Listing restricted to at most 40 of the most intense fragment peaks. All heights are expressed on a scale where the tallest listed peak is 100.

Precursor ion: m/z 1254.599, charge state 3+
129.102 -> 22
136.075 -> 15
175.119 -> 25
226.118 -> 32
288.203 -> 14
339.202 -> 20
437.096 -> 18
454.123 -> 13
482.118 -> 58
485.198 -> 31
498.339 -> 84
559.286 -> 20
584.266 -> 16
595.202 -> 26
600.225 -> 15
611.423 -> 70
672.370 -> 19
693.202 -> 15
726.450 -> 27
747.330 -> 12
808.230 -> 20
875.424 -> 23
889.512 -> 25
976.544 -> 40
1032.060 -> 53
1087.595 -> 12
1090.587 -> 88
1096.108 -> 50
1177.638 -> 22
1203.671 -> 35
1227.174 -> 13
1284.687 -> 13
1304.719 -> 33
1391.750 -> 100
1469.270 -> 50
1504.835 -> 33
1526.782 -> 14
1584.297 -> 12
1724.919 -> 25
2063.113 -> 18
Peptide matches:
#1 C(triox)TDNLDDPSNADVYKPQLGYISTLNSYDLPILR, 85%
Mods: trioxidation on C1; Intensity explained: 93%; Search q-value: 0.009; Residues the ladder does not order: C1-N4, P8-A11, P16-L18, G19-Y20, P30-I31
Assigned peaks:
m/z 136.075: imm. Y
m/z 175.119: y1
m/z 226.118: internal PQ
m/z 288.203: y2
m/z 339.202: internal PQL
m/z 454.123: a4
m/z 482.118: b4
m/z 485.198: internal PSNAD
m/z 498.339: y4
m/z 559.286: internal PQLGY
m/z 584.266: internal PSNADV
m/z 595.202: b5
m/z 611.423: y5
m/z 672.370: internal PQLGYI
m/z 693.202: b6-NH3
m/z 726.450: y6
m/z 808.230: b7-NH3
m/z 889.512: y7
m/z 976.544: y8
m/z 1032.060: y18++
m/z 1087.595: y19-NH3++
m/z 1090.587: y9
m/z 1096.108: y19++
m/z 1177.638: y20++
m/z 1203.671: y10
m/z 1227.174: y21++
m/z 1284.687: y22++
m/z 1304.719: y11
m/z 1391.750: y12
m/z 1469.270: y26++
m/z 1504.835: y13
m/z 1526.782: y27++
m/z 1584.297: y28++
m/z 1724.919: y15
m/z 2063.113: y18

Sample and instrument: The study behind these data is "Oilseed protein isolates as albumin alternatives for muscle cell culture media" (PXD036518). Sample conditions: organism: Brassica napus; material: rapeseed protein isolate; extract: alkaline extraction, acid precipitation, soluble at pH 7.2, ultrafiltration 3 kDa. The digest was prepared with trypsin. The instrument in this experiment was Orbitrap Exploris 480; ions were fragmented by HCD.